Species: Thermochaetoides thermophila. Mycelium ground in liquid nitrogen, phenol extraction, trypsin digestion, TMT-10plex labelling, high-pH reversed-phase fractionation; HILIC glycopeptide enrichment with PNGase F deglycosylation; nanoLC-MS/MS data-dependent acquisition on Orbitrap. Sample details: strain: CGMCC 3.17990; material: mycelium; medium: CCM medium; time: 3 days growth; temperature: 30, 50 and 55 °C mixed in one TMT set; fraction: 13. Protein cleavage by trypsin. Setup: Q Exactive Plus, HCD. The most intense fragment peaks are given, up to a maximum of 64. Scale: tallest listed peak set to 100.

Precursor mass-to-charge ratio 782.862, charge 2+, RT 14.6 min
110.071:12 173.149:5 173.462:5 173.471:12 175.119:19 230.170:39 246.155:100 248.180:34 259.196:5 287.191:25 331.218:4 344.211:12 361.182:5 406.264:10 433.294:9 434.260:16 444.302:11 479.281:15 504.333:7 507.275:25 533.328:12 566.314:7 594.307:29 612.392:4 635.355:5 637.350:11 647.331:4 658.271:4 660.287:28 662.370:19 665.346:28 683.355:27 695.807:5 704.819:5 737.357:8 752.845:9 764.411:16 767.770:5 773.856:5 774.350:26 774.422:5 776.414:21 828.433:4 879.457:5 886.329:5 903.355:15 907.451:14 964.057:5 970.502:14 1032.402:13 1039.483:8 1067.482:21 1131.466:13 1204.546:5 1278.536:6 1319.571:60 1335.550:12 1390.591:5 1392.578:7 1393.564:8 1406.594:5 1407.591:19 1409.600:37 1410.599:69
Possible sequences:
* (+229.16)-GFVENMC(+57.02)HDAR | almost certain, 99%
Modifications: a TMT 6/10/11-plex tag on the N-terminus and carbamidomethylation on C7 | Elemental formula: C62[13C]4H102N19[15N]O20S2 | Calculated monoisotopic mass: 1563.7125 Da | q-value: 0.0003 | Protein: NAD-specific glutamate dehydrogenase (CTHT_0027020, G0S6V6) | Measured neutral mass: 1563.709 Da | Residues the ladder does not order: none
Identified fragments: 246.155 = y2, 1319.571 = b9, 230.170 = whole tag, 660.287 = b9++, 774.350 = precursor-NH3++, 287.191 = b1, 776.414 = b5, 1067.482 = b7, 662.370 = b4, 175.119 = y1, 434.260 = b2, 903.355 = y7, 907.451 = b6, 1131.466 = y9, 1032.402 = y8, 533.328 = b3, 110.071 = imm. H, 406.264 = a2, 1039.483 = a7, 1278.536 = y10, 361.182 = y3, 695.807 = b10++, 773.856 = precursor-H2O++, 1204.546 = b8, 259.196 = a1, 879.457 = a6, 886.329 = y7-NH3, 658.271 = y5